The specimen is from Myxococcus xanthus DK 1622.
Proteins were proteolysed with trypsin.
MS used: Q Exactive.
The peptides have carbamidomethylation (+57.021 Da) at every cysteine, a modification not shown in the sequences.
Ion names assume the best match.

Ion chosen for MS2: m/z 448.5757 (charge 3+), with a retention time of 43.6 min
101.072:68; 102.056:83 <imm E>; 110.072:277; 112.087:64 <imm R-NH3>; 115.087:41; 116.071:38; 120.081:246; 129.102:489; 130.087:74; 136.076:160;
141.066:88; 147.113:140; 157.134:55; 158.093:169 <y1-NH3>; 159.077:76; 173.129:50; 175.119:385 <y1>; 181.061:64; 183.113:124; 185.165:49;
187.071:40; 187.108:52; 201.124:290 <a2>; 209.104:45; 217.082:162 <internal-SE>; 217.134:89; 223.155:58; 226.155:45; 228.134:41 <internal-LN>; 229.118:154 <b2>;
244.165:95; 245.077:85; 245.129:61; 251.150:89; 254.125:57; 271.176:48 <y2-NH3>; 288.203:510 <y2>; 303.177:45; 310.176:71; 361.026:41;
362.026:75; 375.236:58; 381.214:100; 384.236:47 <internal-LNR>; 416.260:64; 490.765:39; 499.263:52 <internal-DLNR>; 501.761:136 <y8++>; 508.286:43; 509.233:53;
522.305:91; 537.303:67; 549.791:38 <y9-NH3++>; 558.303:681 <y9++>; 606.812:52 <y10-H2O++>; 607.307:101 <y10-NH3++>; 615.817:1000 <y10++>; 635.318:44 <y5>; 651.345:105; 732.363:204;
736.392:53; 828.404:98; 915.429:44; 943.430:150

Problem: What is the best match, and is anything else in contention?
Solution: IDLNRPMSEIR 0.99